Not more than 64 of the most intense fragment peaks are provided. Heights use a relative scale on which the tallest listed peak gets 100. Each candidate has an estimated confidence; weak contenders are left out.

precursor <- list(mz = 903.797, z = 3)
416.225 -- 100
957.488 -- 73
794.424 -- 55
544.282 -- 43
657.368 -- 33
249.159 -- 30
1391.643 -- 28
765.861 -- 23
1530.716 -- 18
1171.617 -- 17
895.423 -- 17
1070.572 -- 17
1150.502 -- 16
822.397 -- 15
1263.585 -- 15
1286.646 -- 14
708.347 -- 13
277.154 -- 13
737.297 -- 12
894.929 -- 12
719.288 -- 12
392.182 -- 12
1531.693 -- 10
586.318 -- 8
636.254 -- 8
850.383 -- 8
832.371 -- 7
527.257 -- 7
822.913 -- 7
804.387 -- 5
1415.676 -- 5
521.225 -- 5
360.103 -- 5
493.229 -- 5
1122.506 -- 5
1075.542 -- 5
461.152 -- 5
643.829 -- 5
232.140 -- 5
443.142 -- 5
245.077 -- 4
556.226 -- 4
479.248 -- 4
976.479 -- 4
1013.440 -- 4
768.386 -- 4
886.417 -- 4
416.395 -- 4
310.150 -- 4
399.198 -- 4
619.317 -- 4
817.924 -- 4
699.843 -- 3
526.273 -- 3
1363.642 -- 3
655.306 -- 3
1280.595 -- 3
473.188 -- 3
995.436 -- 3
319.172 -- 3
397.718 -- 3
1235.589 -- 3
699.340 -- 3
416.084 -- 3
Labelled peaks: 310.150 -> b3; 619.317 -> y5; 655.306 -> b12^2; 768.386 -> b14^2; 804.387 -> y7; 817.924 -> b15^2; 895.423 -> b8; 976.479 -> y9; 1075.542 -> y10
Likeliest peptide: TAHLDEEVNKGDILVVATGQPEM[Oxidation]VK
Match confidence: 90%
Other possibilities: n/a
Mods: oxidation on M23; Chemical formula: C116H193N31O41S; Theoretical neutral mass: 2708.3691 Da; Explained intensity: 6%; Cleavages seen: 8 of 24; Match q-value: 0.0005; Protein: C-1-tetrahydrofolate synthase, cytoplasmic (MTHFD1, P11586); Location: 199-223; Species: Homo sapiens; Order taken from the database: T1-H3, L4-V8, N9-D12, A17-T18, G19-Q20, P21-K25

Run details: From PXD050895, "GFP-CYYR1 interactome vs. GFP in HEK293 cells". Sample from Homo sapiens. Experimental condition: strain: HEK293; material: cell lysate; extract: GFP-Trap affinity pull-down. The protease used was trypsin. MS2 spectra: HCD, acquired on Q Exactive HF-X.